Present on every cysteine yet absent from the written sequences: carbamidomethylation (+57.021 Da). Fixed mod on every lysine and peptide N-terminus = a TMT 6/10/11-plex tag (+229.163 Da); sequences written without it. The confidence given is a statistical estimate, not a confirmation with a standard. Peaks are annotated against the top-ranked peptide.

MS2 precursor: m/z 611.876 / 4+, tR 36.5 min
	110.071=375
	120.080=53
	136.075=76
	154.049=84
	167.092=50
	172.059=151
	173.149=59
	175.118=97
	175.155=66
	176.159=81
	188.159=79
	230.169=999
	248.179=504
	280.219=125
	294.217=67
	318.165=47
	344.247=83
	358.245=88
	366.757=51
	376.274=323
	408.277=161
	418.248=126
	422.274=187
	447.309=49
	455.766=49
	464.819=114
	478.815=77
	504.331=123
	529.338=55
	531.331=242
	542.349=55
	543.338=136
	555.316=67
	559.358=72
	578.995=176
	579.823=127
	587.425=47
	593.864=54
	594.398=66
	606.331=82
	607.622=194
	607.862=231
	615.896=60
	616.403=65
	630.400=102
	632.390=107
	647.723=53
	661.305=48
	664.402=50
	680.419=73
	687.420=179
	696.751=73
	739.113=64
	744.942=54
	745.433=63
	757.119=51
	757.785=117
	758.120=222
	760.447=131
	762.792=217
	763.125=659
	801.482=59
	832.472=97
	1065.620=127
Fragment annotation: {"376.27": "y1 +K", "504.33": "y2 +Q", "632.39": "y3 +Q", "760.45": "y4 +Q", "559.36": "y5 2+ +K", "615.90": "y6 2+ +L", "680.42": "y7 2+ +E", "744.94": "y8 2+ +E", "801.48": "y9 2+ +L", "587.43": "b1 +K", "294.22": "b1 2+", "358.25": "b2 2+ +Q", "422.27": "b3 2+ +Q", "478.82": "b4 2+ +L", "543.34": "b5 2+ +E", "607.86": "b6 2+ +E", "664.40": "b7 2+ +L", "647.72": "b10 3+ +KQQ", "607.62": "p-NH3 4+", "230.17": "cleaved tag", "616.40": "y6 2+ M+1"}
Candidate: KQQLEELKQQQK
How sure: 0.99
Modified residues: only the fixed ones | Formula: C97[13C]16H194N24[15N]4O30 | Calculated mass: 2443.4934 Da | Bond coverage: 11 of 11 | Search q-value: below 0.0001 | Protein match: Guanine nucleotide-binding protein-like 3 (Gnl3, Q8CI11) | Protein's organism: Mus musculus | Measured neutral mass: 2443.475 Da

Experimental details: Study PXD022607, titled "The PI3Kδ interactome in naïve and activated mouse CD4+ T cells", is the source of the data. The biological material was derived from Mus musculus. Sample conditions: material: CD4+ T cell blasts; extract: streptavidin affinity purification; mixed: p110δ-AviTag vs control pull-down, unstimulated vs TCR-stimulated. Digestion: trypsin. Instrument: Q Exactive Plus (fragmentation by HCD).